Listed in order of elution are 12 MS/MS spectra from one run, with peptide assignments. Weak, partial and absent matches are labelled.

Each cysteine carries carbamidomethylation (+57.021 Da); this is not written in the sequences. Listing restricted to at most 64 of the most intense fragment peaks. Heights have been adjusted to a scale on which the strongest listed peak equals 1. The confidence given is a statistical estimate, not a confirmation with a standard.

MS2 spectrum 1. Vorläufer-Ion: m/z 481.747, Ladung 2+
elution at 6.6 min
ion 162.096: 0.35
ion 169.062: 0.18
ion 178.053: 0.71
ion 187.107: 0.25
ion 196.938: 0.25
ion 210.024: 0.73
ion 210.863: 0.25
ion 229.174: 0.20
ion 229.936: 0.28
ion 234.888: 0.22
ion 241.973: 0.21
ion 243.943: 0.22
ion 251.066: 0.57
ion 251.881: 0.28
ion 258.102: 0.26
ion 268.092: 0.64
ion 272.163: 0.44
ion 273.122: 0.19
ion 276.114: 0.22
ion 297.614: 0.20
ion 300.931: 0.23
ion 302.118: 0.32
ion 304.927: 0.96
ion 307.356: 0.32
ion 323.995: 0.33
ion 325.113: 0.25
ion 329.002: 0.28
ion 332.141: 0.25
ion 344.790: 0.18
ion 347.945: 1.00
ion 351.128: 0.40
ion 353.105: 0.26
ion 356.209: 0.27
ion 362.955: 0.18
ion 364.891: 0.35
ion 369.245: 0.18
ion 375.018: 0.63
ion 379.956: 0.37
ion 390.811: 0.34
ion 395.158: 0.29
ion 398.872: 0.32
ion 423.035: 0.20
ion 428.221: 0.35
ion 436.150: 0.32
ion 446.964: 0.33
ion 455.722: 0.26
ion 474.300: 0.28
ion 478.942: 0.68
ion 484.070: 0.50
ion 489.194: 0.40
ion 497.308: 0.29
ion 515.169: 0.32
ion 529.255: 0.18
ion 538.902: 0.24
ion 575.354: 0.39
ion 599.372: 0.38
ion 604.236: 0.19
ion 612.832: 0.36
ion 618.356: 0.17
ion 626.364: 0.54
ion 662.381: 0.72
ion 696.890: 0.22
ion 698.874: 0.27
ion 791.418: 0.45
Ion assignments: 273.122 is a3 | 474.300 is y4 | 489.194 is b5 | 575.354 is y5 | 662.381 is y6 | 791.418 is y7
Top candidate: GNESTSVLR - 90%
Modified residues: none | Monoisotopic mass: 961.4829 Da | Observed mass: 961.479 Da

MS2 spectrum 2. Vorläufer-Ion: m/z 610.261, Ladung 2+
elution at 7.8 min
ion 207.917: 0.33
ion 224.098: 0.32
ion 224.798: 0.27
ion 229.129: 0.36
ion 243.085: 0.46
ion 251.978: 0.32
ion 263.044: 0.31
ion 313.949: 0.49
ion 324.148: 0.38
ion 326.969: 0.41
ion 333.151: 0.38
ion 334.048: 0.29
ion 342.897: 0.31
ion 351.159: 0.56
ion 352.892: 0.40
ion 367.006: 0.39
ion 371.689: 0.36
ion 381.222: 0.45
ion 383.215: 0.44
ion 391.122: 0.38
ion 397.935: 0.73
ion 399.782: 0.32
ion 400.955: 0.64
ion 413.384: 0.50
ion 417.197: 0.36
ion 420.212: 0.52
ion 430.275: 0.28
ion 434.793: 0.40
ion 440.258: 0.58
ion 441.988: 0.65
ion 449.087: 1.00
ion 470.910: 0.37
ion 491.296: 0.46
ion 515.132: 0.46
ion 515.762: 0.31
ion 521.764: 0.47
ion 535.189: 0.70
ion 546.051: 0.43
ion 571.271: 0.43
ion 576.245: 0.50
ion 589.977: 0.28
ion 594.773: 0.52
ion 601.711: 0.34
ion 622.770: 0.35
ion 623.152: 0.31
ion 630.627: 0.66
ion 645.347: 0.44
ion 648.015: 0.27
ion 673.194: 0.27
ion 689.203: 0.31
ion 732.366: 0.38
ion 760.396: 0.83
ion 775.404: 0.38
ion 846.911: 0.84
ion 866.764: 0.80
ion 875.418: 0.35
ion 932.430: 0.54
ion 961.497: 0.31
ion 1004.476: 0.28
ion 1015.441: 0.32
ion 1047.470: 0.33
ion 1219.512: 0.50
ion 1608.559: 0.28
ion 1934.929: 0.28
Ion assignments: 229.129 is y2-NH3 | 371.689 is y8-H2O++ | 430.275 is y4 | 689.203 is b8 | 760.396 is y8 | 875.418 is y9 | 932.430 is y10 | 1047.470 is y11 | 1219.512 is precursor
Top candidate: DGDGDDGGTALAR - 90%
Modified residues: none | Monoisotopic mass: 1218.5113 Da | Observed mass: 1218.507 Da

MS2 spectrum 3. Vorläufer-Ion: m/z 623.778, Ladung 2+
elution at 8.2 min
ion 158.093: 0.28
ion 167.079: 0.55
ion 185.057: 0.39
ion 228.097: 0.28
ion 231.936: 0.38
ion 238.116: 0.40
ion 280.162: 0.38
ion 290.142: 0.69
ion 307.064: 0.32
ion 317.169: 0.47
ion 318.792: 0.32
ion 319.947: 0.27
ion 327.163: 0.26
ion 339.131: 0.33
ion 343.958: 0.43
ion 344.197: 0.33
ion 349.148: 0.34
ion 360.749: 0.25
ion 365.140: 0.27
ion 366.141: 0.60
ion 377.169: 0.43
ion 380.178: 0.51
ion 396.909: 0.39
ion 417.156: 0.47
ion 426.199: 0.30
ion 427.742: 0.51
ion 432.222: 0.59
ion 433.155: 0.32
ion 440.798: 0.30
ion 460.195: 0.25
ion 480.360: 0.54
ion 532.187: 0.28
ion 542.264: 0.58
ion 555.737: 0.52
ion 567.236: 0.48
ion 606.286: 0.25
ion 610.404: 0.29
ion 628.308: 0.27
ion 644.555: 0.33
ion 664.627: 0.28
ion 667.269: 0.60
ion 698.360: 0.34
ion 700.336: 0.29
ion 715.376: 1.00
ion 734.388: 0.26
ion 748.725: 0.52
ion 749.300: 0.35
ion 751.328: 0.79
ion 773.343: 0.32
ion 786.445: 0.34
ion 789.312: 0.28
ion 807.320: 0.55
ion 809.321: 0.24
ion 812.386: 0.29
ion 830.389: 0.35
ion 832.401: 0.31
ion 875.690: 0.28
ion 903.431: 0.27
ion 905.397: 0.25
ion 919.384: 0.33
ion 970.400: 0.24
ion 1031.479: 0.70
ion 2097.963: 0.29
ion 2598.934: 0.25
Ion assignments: 158.093 is y1-NH3 | 290.142 is y2 | 417.156 is b4 | 432.222 is y4 | 532.187 is b5 | 698.360 is y7-NH3 | 715.376 is y7 | 812.386 is y8-H2O | 830.389 is y8
Top candidate: DTEADPSVAADR - 90%
Modified residues: none | Monoisotopic mass: 1245.5473 Da | Observed mass: 1245.541 Da

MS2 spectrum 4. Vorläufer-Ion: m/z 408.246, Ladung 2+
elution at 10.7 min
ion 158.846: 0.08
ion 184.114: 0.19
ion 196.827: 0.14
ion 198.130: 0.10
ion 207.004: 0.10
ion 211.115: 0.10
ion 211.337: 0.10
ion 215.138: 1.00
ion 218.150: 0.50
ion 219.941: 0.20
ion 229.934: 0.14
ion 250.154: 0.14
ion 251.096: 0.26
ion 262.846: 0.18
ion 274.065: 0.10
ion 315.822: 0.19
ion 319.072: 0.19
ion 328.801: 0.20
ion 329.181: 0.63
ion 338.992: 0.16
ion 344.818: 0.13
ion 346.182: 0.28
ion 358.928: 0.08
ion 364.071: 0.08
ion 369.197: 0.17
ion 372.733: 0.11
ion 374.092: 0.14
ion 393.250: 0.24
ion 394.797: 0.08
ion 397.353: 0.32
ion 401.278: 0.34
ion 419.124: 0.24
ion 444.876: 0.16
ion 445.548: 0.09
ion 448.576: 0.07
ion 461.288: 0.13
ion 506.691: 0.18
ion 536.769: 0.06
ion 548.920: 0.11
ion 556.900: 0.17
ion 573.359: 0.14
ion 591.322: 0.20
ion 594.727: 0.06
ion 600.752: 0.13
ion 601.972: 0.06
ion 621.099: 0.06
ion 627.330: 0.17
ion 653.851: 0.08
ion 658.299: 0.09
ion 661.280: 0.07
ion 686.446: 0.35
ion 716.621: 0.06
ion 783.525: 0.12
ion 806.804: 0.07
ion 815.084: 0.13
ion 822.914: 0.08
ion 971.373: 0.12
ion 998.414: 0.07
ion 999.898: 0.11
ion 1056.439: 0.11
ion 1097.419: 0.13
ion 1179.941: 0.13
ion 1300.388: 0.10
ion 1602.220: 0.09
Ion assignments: 215.138 is a2 | 218.150 is y2 | 329.181 is y3-H2O | 573.359 is y5 | 686.446 is y6
Top candidate: ELILEAK - 90%
Modified residues: none | Monoisotopic mass: 814.4800 Da | Observed mass: 814.477 Da

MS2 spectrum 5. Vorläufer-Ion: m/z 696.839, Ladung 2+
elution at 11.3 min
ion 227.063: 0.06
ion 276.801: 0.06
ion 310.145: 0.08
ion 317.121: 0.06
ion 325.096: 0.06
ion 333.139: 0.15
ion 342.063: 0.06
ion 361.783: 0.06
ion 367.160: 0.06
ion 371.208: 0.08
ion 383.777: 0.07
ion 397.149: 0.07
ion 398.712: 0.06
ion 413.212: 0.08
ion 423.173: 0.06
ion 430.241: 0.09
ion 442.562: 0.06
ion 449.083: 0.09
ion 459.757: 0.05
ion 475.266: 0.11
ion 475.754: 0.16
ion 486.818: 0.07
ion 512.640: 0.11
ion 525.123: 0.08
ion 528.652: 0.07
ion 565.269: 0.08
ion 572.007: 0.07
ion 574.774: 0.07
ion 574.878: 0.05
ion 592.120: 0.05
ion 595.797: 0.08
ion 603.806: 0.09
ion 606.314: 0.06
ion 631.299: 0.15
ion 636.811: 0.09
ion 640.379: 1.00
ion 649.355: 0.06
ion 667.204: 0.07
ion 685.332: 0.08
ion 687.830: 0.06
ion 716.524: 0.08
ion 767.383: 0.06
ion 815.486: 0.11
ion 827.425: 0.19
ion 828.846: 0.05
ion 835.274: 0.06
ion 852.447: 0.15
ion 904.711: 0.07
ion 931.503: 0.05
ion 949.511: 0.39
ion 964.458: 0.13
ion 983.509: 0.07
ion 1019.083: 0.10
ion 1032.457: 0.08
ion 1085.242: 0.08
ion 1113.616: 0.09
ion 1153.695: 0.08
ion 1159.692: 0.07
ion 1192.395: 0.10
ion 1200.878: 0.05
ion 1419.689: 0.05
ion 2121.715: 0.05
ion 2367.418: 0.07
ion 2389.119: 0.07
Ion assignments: 413.212 is y4-NH3 | 430.241 is y4 | 475.266 is y9++ | 603.806 is y11++ | 640.379 is y6 | 687.830 is precursor-H2O++ | 852.447 is y8 | 931.503 is y9-H2O | 949.511 is y9
Top candidate: ADEQPPDPLPGTR - 90%
Modified residues: none | Monoisotopic mass: 1391.6681 Da | Observed mass: 1391.663 Da

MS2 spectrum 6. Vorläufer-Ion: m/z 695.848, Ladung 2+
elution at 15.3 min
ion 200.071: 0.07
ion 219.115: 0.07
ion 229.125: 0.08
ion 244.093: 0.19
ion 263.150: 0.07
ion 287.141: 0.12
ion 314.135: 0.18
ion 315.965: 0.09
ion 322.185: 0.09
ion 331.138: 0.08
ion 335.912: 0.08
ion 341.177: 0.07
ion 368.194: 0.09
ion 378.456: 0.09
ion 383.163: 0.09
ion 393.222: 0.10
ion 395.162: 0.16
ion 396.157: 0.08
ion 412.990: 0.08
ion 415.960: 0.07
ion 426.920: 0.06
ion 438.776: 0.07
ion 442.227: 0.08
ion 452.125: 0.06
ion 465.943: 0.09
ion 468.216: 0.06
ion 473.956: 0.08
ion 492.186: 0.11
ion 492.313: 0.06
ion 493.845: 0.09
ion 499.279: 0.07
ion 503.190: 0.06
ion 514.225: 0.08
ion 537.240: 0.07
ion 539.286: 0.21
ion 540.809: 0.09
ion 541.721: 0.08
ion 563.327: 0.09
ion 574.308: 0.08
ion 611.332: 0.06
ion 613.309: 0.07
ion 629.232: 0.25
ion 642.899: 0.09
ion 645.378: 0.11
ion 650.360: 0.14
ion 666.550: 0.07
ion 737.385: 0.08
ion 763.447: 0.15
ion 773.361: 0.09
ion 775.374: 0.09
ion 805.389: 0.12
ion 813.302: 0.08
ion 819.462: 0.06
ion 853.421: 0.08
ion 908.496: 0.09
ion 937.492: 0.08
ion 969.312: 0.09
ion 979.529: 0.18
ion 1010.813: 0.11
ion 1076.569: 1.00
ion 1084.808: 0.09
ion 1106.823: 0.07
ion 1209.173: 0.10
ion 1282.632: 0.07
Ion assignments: 244.093 is b3 | 314.135 is internal PTD | 322.185 is y2 | 393.222 is y3 | 563.327 is y5 | 574.308 is y11++ | 650.360 is y6 | 763.447 is y7 | 979.529 is y9 | 1076.569 is y10
Top candidate: GDAAPTDISAVAFR - 99%
Modified residues: none | Monoisotopic mass: 1389.6888 Da | Observed mass: 1389.681 Da

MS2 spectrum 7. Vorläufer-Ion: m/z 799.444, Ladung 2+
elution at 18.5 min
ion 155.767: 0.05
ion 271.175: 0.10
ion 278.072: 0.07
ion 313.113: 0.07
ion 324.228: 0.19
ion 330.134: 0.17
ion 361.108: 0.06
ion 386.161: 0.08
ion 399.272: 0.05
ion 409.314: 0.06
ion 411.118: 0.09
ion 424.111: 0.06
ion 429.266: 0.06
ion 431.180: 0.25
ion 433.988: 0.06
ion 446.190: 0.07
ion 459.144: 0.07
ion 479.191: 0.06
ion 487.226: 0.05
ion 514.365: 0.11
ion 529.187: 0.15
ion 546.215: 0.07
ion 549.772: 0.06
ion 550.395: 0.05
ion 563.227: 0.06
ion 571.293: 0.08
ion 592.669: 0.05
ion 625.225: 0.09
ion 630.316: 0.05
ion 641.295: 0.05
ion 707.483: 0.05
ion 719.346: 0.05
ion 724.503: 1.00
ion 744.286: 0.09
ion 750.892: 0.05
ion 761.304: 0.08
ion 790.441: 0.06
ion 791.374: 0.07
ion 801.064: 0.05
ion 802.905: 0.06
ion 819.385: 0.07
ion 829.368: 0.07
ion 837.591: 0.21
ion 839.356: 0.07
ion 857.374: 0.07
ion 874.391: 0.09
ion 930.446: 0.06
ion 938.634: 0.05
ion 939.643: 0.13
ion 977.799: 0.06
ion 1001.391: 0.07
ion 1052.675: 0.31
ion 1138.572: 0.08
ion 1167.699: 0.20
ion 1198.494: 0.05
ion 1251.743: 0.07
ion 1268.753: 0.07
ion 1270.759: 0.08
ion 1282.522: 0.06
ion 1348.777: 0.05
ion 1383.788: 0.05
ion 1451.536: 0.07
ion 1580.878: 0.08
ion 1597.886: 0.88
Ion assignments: 271.175 is y2-NH3 | 313.113 is b3-NH3 | 324.228 is internal IPI | 330.134 is b3 | 431.180 is b4 | 514.365 is y4 | 529.187 is b5-NH3 | 546.215 is b5 | 550.395 is internal PILII | 707.483 is y6-NH3 | 724.503 is y6 | 744.286 is b7-NH3 | 761.304 is b7 | 790.441 is precursor-H2O++ | 837.591 is y7 | 857.374 is b8-NH3 | 874.391 is b8 | 938.634 is y8 | 1052.675 is y9 | 1167.699 is y10 | 1251.743 is y11-NH3 | 1268.753 is y11 | 1597.886 is precursor
Top candidate: SQNTDNTIPILIIR - 99%
Modified residues: none | Monoisotopic mass: 1596.8835 Da | Observed mass: 1596.873 Da

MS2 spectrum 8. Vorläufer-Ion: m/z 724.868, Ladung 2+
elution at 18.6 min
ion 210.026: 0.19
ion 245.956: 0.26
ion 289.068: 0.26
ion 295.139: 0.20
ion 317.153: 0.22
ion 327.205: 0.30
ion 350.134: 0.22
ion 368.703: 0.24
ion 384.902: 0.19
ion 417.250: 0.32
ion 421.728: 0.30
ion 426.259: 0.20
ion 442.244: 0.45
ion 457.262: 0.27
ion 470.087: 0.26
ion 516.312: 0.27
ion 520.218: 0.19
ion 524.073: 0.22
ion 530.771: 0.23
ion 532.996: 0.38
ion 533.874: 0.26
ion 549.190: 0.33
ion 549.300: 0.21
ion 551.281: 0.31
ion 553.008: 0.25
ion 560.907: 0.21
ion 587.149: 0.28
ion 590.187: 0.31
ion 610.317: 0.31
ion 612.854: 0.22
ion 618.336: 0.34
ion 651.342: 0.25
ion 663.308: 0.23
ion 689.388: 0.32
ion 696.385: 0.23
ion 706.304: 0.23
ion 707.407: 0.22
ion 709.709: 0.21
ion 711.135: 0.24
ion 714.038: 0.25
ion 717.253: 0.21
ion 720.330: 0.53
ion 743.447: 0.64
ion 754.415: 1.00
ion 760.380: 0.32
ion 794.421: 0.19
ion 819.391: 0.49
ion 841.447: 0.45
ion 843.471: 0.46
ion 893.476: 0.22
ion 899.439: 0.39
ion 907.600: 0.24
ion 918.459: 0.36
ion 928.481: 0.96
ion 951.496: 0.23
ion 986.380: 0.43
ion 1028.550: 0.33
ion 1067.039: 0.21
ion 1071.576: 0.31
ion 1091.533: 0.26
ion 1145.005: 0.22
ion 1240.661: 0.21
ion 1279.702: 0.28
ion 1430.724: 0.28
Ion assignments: 417.250 is y3 | 516.312 is y4 | 706.304 is b7 | 743.447 is y6 | 1071.576 is y10
Top candidate: DVYGDGVNLVELR - 90%
Modified residues: none | Monoisotopic mass: 1447.7307 Da | Observed mass: 1447.721 Da

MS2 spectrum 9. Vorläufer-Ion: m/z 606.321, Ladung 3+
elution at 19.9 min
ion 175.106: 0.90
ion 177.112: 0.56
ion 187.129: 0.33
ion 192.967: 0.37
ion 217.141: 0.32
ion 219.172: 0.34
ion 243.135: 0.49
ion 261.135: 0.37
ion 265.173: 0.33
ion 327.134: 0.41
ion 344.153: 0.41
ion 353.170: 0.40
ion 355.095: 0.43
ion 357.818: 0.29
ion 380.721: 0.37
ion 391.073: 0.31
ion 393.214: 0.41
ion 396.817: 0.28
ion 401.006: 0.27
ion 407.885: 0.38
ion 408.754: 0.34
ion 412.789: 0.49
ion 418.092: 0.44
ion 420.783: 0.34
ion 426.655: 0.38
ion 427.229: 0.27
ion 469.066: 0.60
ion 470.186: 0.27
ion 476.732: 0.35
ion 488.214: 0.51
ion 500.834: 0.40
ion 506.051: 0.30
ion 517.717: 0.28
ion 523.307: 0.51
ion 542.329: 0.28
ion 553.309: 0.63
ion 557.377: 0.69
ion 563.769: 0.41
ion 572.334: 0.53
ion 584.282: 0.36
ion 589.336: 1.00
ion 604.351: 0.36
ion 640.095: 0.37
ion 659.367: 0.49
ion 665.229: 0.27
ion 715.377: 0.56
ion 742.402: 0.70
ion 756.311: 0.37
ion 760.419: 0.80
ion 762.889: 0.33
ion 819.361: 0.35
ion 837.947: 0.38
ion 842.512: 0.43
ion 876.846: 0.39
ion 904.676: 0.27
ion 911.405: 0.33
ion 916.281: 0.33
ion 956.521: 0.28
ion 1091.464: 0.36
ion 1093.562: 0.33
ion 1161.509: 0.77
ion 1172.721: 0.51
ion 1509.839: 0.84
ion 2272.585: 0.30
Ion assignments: 557.377 is y5 | 715.377 is y13-NH3++ | 837.947 is y15++ | 842.512 is y8 | 1161.509 is b11
Top candidate: AAIDADRFDADVLGLVR - 90%
Modified residues: none | Monoisotopic mass: 1815.9479 Da | Observed mass: 1815.941 Da

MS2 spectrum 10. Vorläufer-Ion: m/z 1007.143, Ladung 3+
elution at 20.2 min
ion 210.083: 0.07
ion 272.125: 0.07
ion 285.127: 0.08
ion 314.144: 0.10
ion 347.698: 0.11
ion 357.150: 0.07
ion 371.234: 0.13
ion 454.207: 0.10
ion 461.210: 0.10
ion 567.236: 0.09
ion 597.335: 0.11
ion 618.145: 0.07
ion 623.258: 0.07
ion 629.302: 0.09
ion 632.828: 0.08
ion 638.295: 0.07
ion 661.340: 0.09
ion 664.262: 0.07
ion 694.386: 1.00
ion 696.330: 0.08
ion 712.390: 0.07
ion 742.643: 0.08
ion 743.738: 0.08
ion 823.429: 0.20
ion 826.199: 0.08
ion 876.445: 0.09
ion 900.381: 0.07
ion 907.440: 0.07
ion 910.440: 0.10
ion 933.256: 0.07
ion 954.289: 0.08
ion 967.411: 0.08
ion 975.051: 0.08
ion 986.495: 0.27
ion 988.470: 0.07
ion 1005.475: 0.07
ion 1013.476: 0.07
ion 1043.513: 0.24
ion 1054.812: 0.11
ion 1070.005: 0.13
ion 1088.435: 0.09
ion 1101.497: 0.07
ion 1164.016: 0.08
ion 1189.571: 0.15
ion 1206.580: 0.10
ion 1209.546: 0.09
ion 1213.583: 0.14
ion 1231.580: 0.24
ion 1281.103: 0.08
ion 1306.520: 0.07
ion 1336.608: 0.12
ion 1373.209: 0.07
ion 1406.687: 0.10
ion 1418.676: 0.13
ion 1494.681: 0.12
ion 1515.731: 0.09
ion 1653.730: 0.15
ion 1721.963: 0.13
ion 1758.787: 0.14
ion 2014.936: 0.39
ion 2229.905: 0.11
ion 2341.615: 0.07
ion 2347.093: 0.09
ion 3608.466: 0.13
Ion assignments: 314.144 is b3 | 347.698 is y6++ | 371.234 is y3 | 461.210 is b4 | 597.335 is y5 | 629.302 is b6 | 694.386 is y6 | 823.429 is y7 | 986.495 is y8 | 1013.476 is b10-H2O | 1043.513 is y9 | 1101.497 is b11-NH3 | 1189.571 is y10-NH3 | 1206.580 is y10 | 1213.583 is b12-H2O | 1231.580 is b12
Top candidate: NAQFPATETASLPADVAEYGYEPPEPVR - 90%
Modified residues: none | Monoisotopic mass: 3018.4247 Da | Observed mass: 3018.407 Da

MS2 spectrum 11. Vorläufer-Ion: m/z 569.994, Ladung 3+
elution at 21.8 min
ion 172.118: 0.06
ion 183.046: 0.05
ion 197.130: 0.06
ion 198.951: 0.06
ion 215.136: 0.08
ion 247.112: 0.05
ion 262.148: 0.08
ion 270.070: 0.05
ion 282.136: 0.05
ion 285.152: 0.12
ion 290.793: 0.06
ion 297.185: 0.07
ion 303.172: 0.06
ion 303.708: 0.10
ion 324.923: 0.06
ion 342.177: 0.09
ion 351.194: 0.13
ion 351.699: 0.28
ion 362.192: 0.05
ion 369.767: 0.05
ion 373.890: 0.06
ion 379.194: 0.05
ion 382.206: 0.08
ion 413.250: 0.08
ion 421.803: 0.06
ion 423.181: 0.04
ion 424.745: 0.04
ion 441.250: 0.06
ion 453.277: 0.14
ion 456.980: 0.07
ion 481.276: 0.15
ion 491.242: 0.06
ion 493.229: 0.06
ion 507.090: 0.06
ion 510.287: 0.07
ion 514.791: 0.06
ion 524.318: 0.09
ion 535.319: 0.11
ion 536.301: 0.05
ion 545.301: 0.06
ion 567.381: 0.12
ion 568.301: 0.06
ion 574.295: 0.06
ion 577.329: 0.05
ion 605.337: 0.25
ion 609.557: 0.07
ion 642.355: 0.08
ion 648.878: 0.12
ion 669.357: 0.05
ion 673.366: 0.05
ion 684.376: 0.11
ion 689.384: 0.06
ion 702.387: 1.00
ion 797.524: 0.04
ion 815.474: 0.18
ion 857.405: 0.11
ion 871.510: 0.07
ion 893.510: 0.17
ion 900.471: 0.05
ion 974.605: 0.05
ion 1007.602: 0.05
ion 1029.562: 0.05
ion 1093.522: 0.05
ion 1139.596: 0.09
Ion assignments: 262.148 is y2 | 285.152 is internal GIN | 303.172 is y5++ | 342.177 is internal PPF | 351.699 is y6++ | 382.206 is internal PGIN | 441.250 is internal PPFV | 481.276 is internal PGINV | 510.287 is b5 | 514.791 is y9++ | 605.337 is y5 | 684.376 is y6-H2O | 702.387 is y6 | 815.474 is y7 | 893.510 is b9
Top candidate: GLLEPGINVIPPFVSR - 90%
Modified residues: none | Monoisotopic mass: 1706.9719 Da | Observed mass: 1706.960 Da

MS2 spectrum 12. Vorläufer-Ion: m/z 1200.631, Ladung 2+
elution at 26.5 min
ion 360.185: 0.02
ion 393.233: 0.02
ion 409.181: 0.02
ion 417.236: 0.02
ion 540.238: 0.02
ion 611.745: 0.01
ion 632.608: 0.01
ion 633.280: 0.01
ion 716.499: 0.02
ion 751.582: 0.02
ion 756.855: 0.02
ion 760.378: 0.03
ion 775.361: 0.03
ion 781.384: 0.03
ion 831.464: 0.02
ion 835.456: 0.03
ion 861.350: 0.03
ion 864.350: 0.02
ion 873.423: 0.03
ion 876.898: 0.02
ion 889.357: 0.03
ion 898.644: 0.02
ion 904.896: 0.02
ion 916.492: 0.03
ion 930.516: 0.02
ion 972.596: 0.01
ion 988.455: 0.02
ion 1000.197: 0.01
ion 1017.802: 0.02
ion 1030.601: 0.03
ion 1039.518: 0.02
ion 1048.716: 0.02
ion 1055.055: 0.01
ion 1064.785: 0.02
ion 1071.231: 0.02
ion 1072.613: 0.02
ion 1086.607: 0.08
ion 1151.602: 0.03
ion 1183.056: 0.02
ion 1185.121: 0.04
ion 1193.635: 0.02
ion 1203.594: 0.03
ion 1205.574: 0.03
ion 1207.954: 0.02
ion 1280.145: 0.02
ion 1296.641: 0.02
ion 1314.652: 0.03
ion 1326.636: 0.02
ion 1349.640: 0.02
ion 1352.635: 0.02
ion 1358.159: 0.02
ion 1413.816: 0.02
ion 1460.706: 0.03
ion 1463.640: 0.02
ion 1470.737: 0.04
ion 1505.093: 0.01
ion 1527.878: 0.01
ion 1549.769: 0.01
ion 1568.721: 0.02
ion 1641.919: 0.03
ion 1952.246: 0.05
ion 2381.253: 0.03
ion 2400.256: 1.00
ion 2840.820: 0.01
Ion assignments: 831.464 is y7 | 873.423 is b8 | 930.516 is y8 | 988.455 is b9 | 1086.607 is y10 | 1296.641 is b12-H2O | 1314.652 is b12 | 1470.737 is b14 | 2400.256 is precursor
Top candidate: VPVYDGELDNVIGVVSLEDLVR - 60%
Observed mass: 2399.247 Da

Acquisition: Sample species: Halobacterium salinarum NRC-1. The study tests whether acclimation of Halobacterium salinarum to Early Earth and Mars analogue brines changes cell envelope composition and affects how well envelope proteins survive UV irradiation in brine. Cell envelope extracts from control and brine-acclimated cultures were incubated in a chaotropic brine (E2), with or without UV exposure, and their proteins were profiled by LC-MS/MS. Cell envelopes isolated by ultracentrifugation and sucrose gradient; proteins isolated by methanol/chloroform/water extraction, then reduced, alkylated, trypsin-digested and C18-desalted; reversed-phase UHPLC on ESI-Q-TOF (maXis II), positive mode, data-dependent MS/MS. Experimental condition: strain: NRC-1; material: cell envelope extract; extract: cell envelope proteins, tryptic digest. The sample was digested using trypsin. Which instrument? maXis.